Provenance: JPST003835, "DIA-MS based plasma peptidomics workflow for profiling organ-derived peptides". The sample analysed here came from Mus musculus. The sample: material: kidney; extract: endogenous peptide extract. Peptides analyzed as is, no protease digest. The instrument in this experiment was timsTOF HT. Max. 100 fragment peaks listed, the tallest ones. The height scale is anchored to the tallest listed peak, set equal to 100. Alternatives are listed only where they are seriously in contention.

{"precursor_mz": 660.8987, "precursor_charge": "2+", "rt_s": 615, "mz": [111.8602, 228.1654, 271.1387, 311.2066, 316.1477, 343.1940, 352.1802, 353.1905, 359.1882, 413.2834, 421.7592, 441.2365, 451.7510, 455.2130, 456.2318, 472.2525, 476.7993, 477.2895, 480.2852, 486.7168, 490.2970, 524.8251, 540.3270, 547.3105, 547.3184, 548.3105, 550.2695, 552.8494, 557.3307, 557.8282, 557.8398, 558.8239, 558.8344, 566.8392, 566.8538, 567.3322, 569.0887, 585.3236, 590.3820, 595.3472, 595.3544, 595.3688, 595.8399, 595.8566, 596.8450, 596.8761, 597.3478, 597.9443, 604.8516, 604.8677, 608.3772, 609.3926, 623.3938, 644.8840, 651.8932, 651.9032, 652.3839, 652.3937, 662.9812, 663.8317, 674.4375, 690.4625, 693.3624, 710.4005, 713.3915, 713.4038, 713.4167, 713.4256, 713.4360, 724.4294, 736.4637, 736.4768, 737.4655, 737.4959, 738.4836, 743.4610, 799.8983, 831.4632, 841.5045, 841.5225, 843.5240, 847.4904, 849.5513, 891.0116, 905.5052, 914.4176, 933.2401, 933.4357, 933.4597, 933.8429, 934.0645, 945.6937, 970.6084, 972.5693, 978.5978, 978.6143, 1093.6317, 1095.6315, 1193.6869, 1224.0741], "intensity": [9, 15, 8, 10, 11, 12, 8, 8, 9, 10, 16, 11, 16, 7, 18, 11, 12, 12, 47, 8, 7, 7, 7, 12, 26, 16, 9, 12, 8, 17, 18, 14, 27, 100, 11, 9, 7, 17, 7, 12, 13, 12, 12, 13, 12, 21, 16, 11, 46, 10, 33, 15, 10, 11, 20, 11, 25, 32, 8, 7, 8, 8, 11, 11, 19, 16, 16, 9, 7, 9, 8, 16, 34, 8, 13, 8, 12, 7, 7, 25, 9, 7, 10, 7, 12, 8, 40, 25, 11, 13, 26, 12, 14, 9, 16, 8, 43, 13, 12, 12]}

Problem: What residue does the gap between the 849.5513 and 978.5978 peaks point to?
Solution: Delta = 129.0465; match: glutamate (E) (residue mass 129.0426).

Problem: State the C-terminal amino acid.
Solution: Leucine or isoleucine, i.e. L/I.

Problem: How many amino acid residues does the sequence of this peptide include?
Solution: 11 residues.

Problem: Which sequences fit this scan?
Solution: KVDELKKKYGI [99%]

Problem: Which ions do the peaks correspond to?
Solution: [(566.84, "b9^2"), (480.29, "y4"), (1093.63, "y9"), (608.38, "y5"), (547.32, "y9^2"), (841.52, "b7"), (652.38, "parent-NH3^2"), (651.89, "parent-H2O^2"), (557.84, "b9-H2O^2"), (585.32, "b5"), (736.48, "y6"), (597.35, "y10^2 isotope"), (713.42, "b6"), (978.60, "y8"), (595.35, "b10^2"), (343.19, "b3"), (596.85, "y10^2"), (476.80, "b8-NH3^2"), (849.55, "y7"), (557.33, "a5"), (352.18, "y3"), (455.21, "b4-NH3")]

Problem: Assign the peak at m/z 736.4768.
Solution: That peak, m/z 736.4768, is y6: the last 6 residues (KKKYGI), charge 1+.

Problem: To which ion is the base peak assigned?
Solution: The peak at m/z 566.8392 comes from b9^2, that is, the first 9 residues (KVDELKKKY), charge 2+.

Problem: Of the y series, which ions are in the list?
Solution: y3, y4, y5, y6, y7, y8, y9 and y10.

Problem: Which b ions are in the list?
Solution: b3, b5, b6, b7, b9 and b10.